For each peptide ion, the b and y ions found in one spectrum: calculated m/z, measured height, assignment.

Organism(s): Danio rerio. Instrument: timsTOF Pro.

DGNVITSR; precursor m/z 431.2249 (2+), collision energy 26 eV
- m/z 262.1510 rel_int 42 id y2
- m/z 287.0986 rel_int 38 id b3
- m/z 363.1987 rel_int 100 id y3
- m/z 386.1670 rel_int 26 id b4
- m/z 476.2827 rel_int 72 id y4
- m/z 575.3511 rel_int 25 id y5
- m/z 687.3308 rel_int 9 id b7
- m/z 689.3940 rel_int 15 id y6
- m/z 746.4155 rel_int 39 id y7

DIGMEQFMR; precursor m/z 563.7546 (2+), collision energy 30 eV
- m/z 229.1183 rel_int 23 id b2
- m/z 286.1397 rel_int 73 id b3
- m/z 306.1594 rel_int 100 id y2
- m/z 453.2278 rel_int 44 id y3
- m/z 581.2864 rel_int 38 id y4
- m/z 710.3290 rel_int 100 id y5
- m/z 841.3695 rel_int 30 id y6
- m/z 898.3910 rel_int 95 id y7

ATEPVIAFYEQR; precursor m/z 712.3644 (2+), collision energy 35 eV
- m/z 302.1347 rel_int 28 id b3
- m/z 303.1775 rel_int 24 id y2
- m/z 399.1874 rel_int 22 id b4
- m/z 432.2201 rel_int 27 id y3
- m/z 498.2558 rel_int 20 id b5
- m/z 595.2834 rel_int 20 id y4
- m/z 611.3399 rel_int 17 id b6
- m/z 682.3770 rel_int 17 id b7
- m/z 742.3519 rel_int 27 id y5
- m/z 813.3890 rel_int 100 id y6
- m/z 926.4730 rel_int 28 id y7
- m/z 1025.5415 rel_int 16 id y8
- m/z 1122.5942 rel_int 32 id y9

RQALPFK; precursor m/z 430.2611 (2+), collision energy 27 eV
- m/z 285.1670 rel_int 85 id b2
- m/z 294.1812 rel_int 93 id y2
- m/z 356.2041 rel_int 100 id b3
- m/z 391.2340 rel_int 95 id y3
- m/z 469.2881 rel_int 18 id b4
- m/z 504.3181 rel_int 80 id y4
- m/z 566.3409 rel_int 73 id b5
- m/z 575.3552 rel_int 16 id y5
- m/z 703.4138 rel_int 98 id y6
- m/z 713.4093 rel_int 58 id b6

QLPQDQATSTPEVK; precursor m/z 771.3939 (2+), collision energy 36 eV
- m/z 242.1499 rel_int 90 id b2
- m/z 375.2238 rel_int 57 id y3
- m/z 472.2766 rel_int 100 id y4
- m/z 573.3243 rel_int 30 id y5
- m/z 660.3563 rel_int 72 id y6
- m/z 710.3468 rel_int 28 id b6
- m/z 761.4039 rel_int 46 id y7
- m/z 781.3839 rel_int 20 id b7
- m/z 832.4411 rel_int 55 id y8
- m/z 960.4996 rel_int 16 id y9
- m/z 1075.5266 rel_int 48 id y10
- m/z 1203.5852 rel_int 13 id y11
- m/z 1300.6379 rel_int 14 id y12

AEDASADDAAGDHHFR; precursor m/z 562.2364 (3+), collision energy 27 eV
- m/z 201.0870 rel_int 13 id b2
- m/z 298.6562 rel_int 25 id y4^2
- m/z 316.1139 rel_int 86 id b3
- m/z 322.1874 rel_int 45 id y2
- m/z 384.6805 rel_int 18 id y6^2
- m/z 387.1510 rel_int 37 id b4
- m/z 420.1990 rel_int 35 id y7^2
- m/z 455.7176 rel_int 89 id y8^2
- m/z 459.2463 rel_int 54 id y3
- m/z 474.1831 rel_int 26 id b5
- m/z 513.2310 rel_int 81 id y9^2
- m/z 545.2202 rel_int 6 id b6
- m/z 570.7445 rel_int 81 id y10^2
- m/z 596.3052 rel_int 66 id y4
- m/z 606.2631 rel_int 44 id y11^2
- m/z 649.7791 rel_int 73 id y12^2
- m/z 660.2471 rel_int 26 id b7
- m/z 682.2609 rel_int 20 id b14^2
- m/z 685.2976 rel_int 36 id y13^2
- m/z 711.3322 rel_int 11 id y5
- m/z 742.8111 rel_int 100 id y14^2
- m/z 768.3536 rel_int 37 id y6
- m/z 807.3324 rel_int 22 id y15^2
- m/z 839.3907 rel_int 61 id y7
- m/z 910.4278 rel_int 28 id y8
- m/z 1025.4547 rel_int 10 id y9
- m/z 1140.4817 rel_int 5 id y10
- m/z 1211.5188 rel_int 6 id y11

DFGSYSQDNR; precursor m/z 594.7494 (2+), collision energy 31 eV
- m/z 263.1026 rel_int 55 id b2
- m/z 289.1619 rel_int 17 id y2
- m/z 320.1241 rel_int 78 id b3
- m/z 404.1888 rel_int 47 id y3
- m/z 407.1561 rel_int 100 id b4
- m/z 532.2474 rel_int 36 id y4
- m/z 570.2195 rel_int 34 id b5
- m/z 619.2794 rel_int 62 id y5
- m/z 782.3428 rel_int 83 id y6
- m/z 869.3748 rel_int 98 id y7
- m/z 926.3962 rel_int 16 id y8